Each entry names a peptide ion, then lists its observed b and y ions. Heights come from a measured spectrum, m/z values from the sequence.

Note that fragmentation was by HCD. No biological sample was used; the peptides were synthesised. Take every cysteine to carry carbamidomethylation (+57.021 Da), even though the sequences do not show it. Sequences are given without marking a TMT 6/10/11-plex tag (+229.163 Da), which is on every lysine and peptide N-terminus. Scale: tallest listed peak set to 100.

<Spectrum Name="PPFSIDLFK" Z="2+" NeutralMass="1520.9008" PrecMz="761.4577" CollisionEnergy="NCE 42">
<peaks>
<pt mz="327.223" intensity="19" ann="b1"/>
<pt mz="376.276" intensity="100" ann="y1"/>
<pt mz="424.276" intensity="3" ann="b2"/>
<pt mz="523.344" intensity="58" ann="y2"/>
<pt mz="571.344" intensity="22" ann="b3"/>
<pt mz="598.350" intensity="2" ann="y8++"/>
<pt mz="636.428" intensity="93" ann="y3"/>
<pt mz="658.376" intensity="44" ann="b4"/>
<pt mz="751.455" intensity="38" ann="y4"/>
<pt mz="771.460" intensity="11" ann="b5"/>
<pt mz="864.539" intensity="13" ann="y5"/>
<pt mz="886.487" intensity="78" ann="b6"/>
<pt mz="951.571" intensity="19" ann="y6"/>
<pt mz="999.571" intensity="13" ann="b7"/>
<pt mz="1098.640" intensity="6" ann="y7"/>
<pt mz="1146.640" intensity="6" ann="b8"/>
<pt mz="1195.692" intensity="23" ann="y8"/>
</peaks>
</Spectrum>

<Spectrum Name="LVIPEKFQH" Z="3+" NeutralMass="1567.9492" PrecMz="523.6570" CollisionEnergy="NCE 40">
<peaks>
<pt mz="156.077" intensity="99" ann="y1"/>
<pt mz="284.135" intensity="2" ann="y2"/>
<pt mz="343.254" intensity="47" ann="b1"/>
<pt mz="394.734" intensity="2" ann="y4++"/>
<pt mz="431.204" intensity="2" ann="y3"/>
<pt mz="442.323" intensity="100" ann="b2"/>
<pt mz="507.782" intensity="6" ann="y6++"/>
<pt mz="555.407" intensity="61" ann="b3"/>
<pt mz="569.884" intensity="61" ann="b6++"/>
<pt mz="643.418" intensity="22" ann="b7++"/>
<pt mz="707.447" intensity="13" ann="b8++"/>
<pt mz="781.502" intensity="6" ann="b5"/>
<pt mz="788.462" intensity="2" ann="y4"/>
<pt mz="917.504" intensity="1" ann="y5"/>
<pt mz="1014.557" intensity="5" ann="y6"/>
</peaks>
</Spectrum>

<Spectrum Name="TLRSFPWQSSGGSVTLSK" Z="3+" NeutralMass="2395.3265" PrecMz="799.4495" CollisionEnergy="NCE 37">
<peaks>
<pt mz="300.705" intensity="9" ann="b3++"/>
<pt mz="331.218" intensity="9" ann="b1"/>
<pt mz="344.221" intensity="7" ann="b4++"/>
<pt mz="376.276" intensity="49" ann="y1"/>
<pt mz="417.755" intensity="10" ann="b5++"/>
<pt mz="444.302" intensity="7" ann="b2"/>
<pt mz="463.308" intensity="98" ann="y2"/>
<pt mz="466.282" intensity="19" ann="b6++"/>
<pt mz="559.321" intensity="21" ann="b7++"/>
<pt mz="576.392" intensity="58" ann="y3"/>
<pt mz="600.403" intensity="6" ann="b3"/>
<pt mz="623.351" intensity="51" ann="b8++"/>
<pt mz="666.867" intensity="23" ann="b9++"/>
<pt mz="677.440" intensity="100" ann="y4"/>
<pt mz="687.435" intensity="6" ann="b4"/>
<pt mz="710.383" intensity="16" ann="b10++"/>
<pt mz="738.893" intensity="20" ann="b11++"/>
<pt mz="767.404" intensity="35" ann="b12++"/>
<pt mz="776.508" intensity="24" ann="y5"/>
<pt mz="781.922" intensity="3" ann="y13++"/>
<pt mz="810.920" intensity="56" ann="b13++"/>
<pt mz="834.503" intensity="17" ann="b5"/>
<pt mz="860.454" intensity="21" ann="b14++"/>
<pt mz="863.540" intensity="14" ann="y6"/>
<pt mz="910.978" intensity="22" ann="b15++"/>
<pt mz="920.561" intensity="16" ann="y7"/>
<pt mz="931.556" intensity="4" ann="b6"/>
<pt mz="967.520" intensity="6" ann="b16++"/>
<pt mz="977.583" intensity="29" ann="y8"/>
<pt mz="1011.036" intensity="6" ann="b17++"/>
<pt mz="1033.565" intensity="5" ann="y17++"/>
<pt mz="1064.615" intensity="23" ann="y9"/>
<pt mz="1117.636" intensity="16" ann="b7"/>
<pt mz="1151.647" intensity="35" ann="y10"/>
<pt mz="1245.694" intensity="11" ann="b8"/>
<pt mz="1279.706" intensity="7" ann="y11"/>
<pt mz="1332.726" intensity="4" ann="b9"/>
<pt mz="1419.758" intensity="2" ann="b10"/>
<pt mz="1465.785" intensity="3" ann="y12"/>
<pt mz="1476.780" intensity="2" ann="b11"/>
<pt mz="1533.801" intensity="3" ann="b12"/>
<pt mz="1562.838" intensity="4" ann="y13"/>
<pt mz="1620.833" intensity="4" ann="b13"/>
<pt mz="1719.902" intensity="2" ann="b14"/>
<pt mz="1820.949" intensity="1" ann="b15"/>
</peaks>
</Spectrum>

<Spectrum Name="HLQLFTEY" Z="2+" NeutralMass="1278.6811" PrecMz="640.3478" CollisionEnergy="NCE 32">
<peaks>
<pt mz="182.081" intensity="12" ann="y1"/>
<pt mz="311.124" intensity="6" ann="y2"/>
<pt mz="361.232" intensity="100" ann="b4++"/>
<pt mz="412.171" intensity="8" ann="y3"/>
<pt mz="434.766" intensity="34" ann="b5++"/>
<pt mz="485.290" intensity="15" ann="b6++"/>
<pt mz="549.811" intensity="19" ann="b7++"/>
<pt mz="559.240" intensity="3" ann="y4"/>
<pt mz="608.372" intensity="97" ann="b3"/>
<pt mz="721.456" intensity="94" ann="b4"/>
<pt mz="868.524" intensity="36" ann="b5"/>
<pt mz="969.572" intensity="6" ann="b6"/>
<pt mz="1098.615" intensity="4" ann="b7"/>
</peaks>
</Spectrum>

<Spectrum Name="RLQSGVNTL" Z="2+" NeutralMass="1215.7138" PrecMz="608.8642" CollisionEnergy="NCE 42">
<peaks>
<pt mz="132.102" intensity="25" ann="y1"/>
<pt mz="233.150" intensity="46" ann="y2"/>
<pt mz="357.727" intensity="10" ann="b4++"/>
<pt mz="386.237" intensity="60" ann="b5++"/>
<pt mz="435.772" intensity="40" ann="b6++"/>
<pt mz="492.793" intensity="100" ann="b7++"/>
<pt mz="499.355" intensity="14" ann="b2"/>
<pt mz="543.317" intensity="14" ann="b8++"/>
<pt mz="627.414" intensity="7" ann="b3"/>
<pt mz="714.446" intensity="7" ann="b4"/>
<pt mz="771.467" intensity="48" ann="b5"/>
<pt mz="870.536" intensity="23" ann="b6"/>
<pt mz="984.579" intensity="27" ann="b7"/>
</peaks>
</Spectrum>

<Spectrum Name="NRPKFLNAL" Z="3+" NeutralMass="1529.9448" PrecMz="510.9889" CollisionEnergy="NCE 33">
<peaks>
<pt mz="132.102" intensity="65" ann="y1"/>
<pt mz="203.139" intensity="63" ann="y2"/>
<pt mz="250.661" intensity="73" ann="b2++"/>
<pt mz="317.182" intensity="12" ann="y3"/>
<pt mz="477.816" intensity="14" ann="b4++"/>
<pt mz="500.314" intensity="16" ann="b2"/>
<pt mz="551.350" intensity="22" ann="b5++"/>
<pt mz="594.377" intensity="18" ann="y8++"/>
<pt mz="607.892" intensity="33" ann="b6++"/>
<pt mz="664.914" intensity="100" ann="b7++"/>
<pt mz="700.432" intensity="47" ann="b8++"/>
<pt mz="1031.645" intensity="16" ann="y7"/>
</peaks>
</Spectrum>